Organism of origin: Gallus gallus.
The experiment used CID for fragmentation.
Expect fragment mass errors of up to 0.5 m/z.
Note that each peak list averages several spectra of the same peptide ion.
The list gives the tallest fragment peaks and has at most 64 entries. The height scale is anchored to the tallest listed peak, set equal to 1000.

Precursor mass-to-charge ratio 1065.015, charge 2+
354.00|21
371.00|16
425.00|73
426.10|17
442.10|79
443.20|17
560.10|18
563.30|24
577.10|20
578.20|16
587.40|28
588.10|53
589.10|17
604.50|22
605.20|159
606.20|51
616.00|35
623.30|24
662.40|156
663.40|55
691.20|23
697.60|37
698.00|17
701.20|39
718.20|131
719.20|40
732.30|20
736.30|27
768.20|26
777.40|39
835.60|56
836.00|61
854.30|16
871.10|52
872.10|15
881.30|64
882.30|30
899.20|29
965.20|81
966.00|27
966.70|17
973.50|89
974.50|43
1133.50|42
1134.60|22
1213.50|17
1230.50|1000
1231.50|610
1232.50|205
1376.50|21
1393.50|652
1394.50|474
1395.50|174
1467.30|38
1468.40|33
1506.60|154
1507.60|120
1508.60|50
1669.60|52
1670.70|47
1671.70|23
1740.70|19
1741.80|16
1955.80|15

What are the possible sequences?
1. SIGMAYIYPC(cam)PVDVMKER (0.99)

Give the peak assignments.
371.00 is b4-H2O; 442.10 is b5-H2O; 443.20 is b5-H2O isotope; 563.30 is y4; 605.20 is b6-H2O; 606.20 is b6-H2O isotope; 616.00 is y10++; 623.30 is b6; 662.40 is y5; 663.40 is y5 isotope; 718.20 is b7-H2O; 719.20 is b7-H2O isotope; 736.30 is b7; 777.40 is y6; 835.60 is y13++; 881.30 is b8-H2O; 882.30 is b8-H2O isotope; 899.20 is b8; 965.20 is y16++; 973.50 is y8; 974.50 is y8 isotope; 1133.50 is y9; 1134.60 is y9 isotope; 1230.50 is y10; 1231.50 is y10 isotope; 1376.50 is y11-NH3; 1393.50 is y11; 1394.50 is y11 isotope; 1506.60 is y12; 1507.60 is y12 isotope

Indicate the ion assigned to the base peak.
Ion: y10. m/z: 1230.50. Corresponds to the last 10 residues (PCPVDVMKER), charge 1+.

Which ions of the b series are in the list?
b6, b7 and b8.